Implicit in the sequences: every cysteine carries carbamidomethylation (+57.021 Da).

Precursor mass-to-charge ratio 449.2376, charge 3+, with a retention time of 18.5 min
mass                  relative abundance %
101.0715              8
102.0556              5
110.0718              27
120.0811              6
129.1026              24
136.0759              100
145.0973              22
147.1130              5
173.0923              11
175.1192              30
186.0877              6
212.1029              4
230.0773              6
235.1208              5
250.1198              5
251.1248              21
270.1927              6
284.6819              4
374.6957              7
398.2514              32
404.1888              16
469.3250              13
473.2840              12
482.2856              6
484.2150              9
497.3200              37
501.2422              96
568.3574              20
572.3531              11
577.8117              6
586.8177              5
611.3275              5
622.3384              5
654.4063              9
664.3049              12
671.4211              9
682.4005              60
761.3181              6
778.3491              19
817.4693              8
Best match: RLQVANYPNDR
Assignment confidence: 0.99
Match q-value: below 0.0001 | From protein: tRNA pseudouridine synthase B (truB, Q7MAY1)
Peak assignments:
* 175.12 = y1
* 404.19 = y3
* 501.24 = y4
* 251.12 = y4++
* 664.30 = y5
* 778.35 = y6
* 270.19 = b2
* 398.25 = b3
* 497.32 = b4
* 568.36 = b5
* 284.68 = b5++
* 682.40 = b6
* 484.22 = y4-NH3
* 761.32 = y6-NH3
* 469.33 = a4
* 654.41 = a6
* 186.09 = internal-AN
* 212.10 = internal-PN
* 230.08 = internal-ND
* 101.07 = immonium Q
* 136.08 = immonium Y

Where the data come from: Organism: Photorhabdus laumondii. The study examines how the Hfq-dependent small RNA ArcZ controls specialized metabolite production in entomopathogenic bacteria by base-pairing with the mRNA of the repressor HexA. Label-free proteomics of bacterial cell pellets was used alongside transcriptomics to describe the regulon. Cleaved with trypsin. Instrument = Q Exactive.